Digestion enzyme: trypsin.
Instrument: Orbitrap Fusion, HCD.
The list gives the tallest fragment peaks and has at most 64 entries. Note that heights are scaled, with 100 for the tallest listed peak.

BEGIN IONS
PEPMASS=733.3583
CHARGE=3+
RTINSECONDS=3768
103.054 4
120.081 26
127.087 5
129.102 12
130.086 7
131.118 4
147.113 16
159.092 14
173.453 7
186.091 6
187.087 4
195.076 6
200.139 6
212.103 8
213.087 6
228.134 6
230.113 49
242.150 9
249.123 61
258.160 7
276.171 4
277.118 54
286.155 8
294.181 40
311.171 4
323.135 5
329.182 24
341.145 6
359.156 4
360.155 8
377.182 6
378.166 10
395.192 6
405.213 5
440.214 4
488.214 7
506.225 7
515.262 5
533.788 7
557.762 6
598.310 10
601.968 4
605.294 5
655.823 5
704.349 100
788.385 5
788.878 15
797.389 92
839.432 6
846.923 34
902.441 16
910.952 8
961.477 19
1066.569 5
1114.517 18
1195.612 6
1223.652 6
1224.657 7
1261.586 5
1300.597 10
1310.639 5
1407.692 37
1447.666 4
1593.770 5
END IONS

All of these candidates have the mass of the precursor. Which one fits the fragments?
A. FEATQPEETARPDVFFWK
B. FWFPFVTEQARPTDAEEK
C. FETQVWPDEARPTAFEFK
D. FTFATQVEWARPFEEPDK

C (FETQVWPDEARPTAFEFK). b and y ions matched: 3 for A, 2 for B, 20 for C and 2 for D.

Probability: 0.99
Fragment ions: 147.113 [y1]; 294.181 [y2]; 839.432 [y7]; 1066.569 [y9]; 533.788 [y9^2]; 1195.612 [y10]; 598.310 [y10^2]; 1310.639 [y11]; 655.823 [y11^2]; 1407.692 [y12]; 704.349 [y12^2]; 1593.770 [y13]; 797.389 [y13^2]; 846.923 [y14^2]; 910.952 [y15^2]; 961.477 [y16^2]; 277.118 [b2]; 378.166 [b3]; 506.225 [b4]; 605.294 [b5]; 129.102 [y1-18]; 130.086 [y1-17]; 276.171 [y2-18]; 405.213 [y3-18]; 788.385 [y13-18^2]; 788.878 [y13-17^2]; 902.441 [y15-17^2]; 360.155 [b3-18]; 488.214 [b4-18]; 249.123 [a2]; 200.139 [int QV-28]; 212.103 [int TQ-18]; 213.087 [int PD]; 228.134 [int QV]; 230.113 [int TQ]; 258.160 [int VW-28]; 286.155 [int VW]; 311.171 [int TQV-18]; 329.182 [int TQV]; 341.145 [int ETQ-18]; 359.156 [int ETQ]; 515.262 [int TQVW]; 120.081 [imm F]; 159.092 [imm W]